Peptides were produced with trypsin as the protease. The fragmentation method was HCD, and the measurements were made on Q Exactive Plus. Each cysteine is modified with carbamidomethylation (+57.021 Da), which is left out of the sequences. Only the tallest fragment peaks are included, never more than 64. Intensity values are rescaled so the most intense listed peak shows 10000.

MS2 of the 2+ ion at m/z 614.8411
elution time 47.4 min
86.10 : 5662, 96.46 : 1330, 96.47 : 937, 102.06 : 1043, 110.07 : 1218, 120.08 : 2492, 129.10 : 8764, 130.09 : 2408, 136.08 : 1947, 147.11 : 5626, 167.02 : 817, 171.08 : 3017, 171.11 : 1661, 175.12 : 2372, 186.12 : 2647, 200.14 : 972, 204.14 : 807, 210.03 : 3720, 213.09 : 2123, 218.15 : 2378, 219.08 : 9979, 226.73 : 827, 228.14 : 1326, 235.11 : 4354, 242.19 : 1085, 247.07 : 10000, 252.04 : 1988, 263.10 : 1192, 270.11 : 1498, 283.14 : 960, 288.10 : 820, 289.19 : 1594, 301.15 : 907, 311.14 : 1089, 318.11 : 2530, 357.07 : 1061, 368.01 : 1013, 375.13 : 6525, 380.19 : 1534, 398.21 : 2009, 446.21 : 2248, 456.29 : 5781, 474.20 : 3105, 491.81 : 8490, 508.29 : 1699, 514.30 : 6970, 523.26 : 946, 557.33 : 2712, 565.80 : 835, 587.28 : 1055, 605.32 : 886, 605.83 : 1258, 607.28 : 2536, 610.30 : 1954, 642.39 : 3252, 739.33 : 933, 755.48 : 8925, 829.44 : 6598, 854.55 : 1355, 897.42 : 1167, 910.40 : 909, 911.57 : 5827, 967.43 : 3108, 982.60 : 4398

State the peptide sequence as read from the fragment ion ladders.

At charge 2+, a precursor m/z of 614.8411 gives a neutral mass of 1227.668 Da.

y series, read from the C-terminus, beginning at water plus a proton (19.018):
y1 147.11: +128.09 = K
y2 218.15: +71.04 = A
y3 289.19: +71.04 = A
y5 514.30: +225.11 = tentatively P + Q, order unknown
y6 642.39: +128.09 = K
y7 755.48: +113.09 = L/I
y8 854.55: +99.07 = V
y9 911.57: +57.02 = G
y10 982.60: +71.03 = A
The gap from the last y ion to the whole peptide (MH+) is 246.07, which corresponds to tentatively D + M, order unknown

For the b series, read from the N-terminus and start from a proton (1.007):
b2 247.07: +246.06 = tentatively D + M, order unknown
b3 318.11: +71.04 = A
b4 375.13: +57.02 = G
b5 474.20: +99.07 = V
b6 587.28: +113.08 = L/I

These singly charged ions give only part of the sequence: {246.06}AGVLK{225.11}AAK. Leu and Ile weigh the same, so both are written L.

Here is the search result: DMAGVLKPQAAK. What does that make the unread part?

246.06 Da is DM, whose residues add up to 246.067.
225.11 Da is PQ, whose residues add up to 225.111.
Calculated mass 1227.665 Da; observed 1227.668 Da.

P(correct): 99%
Fragment ions:
L/I immonium 86.10
y1-H2O 129.10
y1-NH3 130.09
y1 147.11
y2-H2O 200.14
y2 218.15
a2 219.08
internal AGV 228.14
internal LK 242.19
b2 247.07
y3 289.19
b3 318.11
b4 375.13
b8-NH3++ 398.21
a5 446.21
y9++ 456.29
b5 474.20
y10++ 491.81
y5 514.30
y11++ 557.33
b6 587.28
precursor-H2O++ 605.83
y6 642.39
y7 755.48
y8 854.55
y9 911.57
y10 982.60